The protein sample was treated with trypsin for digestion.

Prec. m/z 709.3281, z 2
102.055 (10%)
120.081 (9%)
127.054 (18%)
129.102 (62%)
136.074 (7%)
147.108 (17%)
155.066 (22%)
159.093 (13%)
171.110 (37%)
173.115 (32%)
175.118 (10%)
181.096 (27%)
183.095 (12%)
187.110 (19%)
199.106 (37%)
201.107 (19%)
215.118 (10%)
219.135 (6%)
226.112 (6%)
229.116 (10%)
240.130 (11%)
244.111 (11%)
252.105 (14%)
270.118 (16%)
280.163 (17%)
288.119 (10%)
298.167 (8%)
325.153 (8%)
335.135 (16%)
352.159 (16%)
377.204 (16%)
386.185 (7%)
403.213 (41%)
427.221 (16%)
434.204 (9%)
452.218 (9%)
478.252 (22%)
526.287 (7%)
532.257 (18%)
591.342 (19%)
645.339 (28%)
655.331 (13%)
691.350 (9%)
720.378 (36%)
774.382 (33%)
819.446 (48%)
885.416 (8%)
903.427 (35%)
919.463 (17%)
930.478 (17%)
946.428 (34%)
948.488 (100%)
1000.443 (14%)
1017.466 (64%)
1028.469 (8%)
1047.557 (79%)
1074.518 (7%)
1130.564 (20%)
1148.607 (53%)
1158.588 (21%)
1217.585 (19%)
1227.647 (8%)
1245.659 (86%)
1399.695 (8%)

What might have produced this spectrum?
EASLNEELEPMR
Match confidence: fairly confident, 90%

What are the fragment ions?
102.055 (a1); 175.118 (y1); 288.119 (b3); 386.185 (y3-NH3); 403.213 (y3); 452.218 (y7^2); 532.257 (y4); 645.339 (y5); 774.382 (y6); 885.416 (y7-H2O); 903.427 (y7); 1000.443 (y8-NH3); 1017.466 (y8); 1130.564 (y9); 1217.585 (y10)

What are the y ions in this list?
y1, y3, y4, y5, y6, y7, y8, y9 and y10.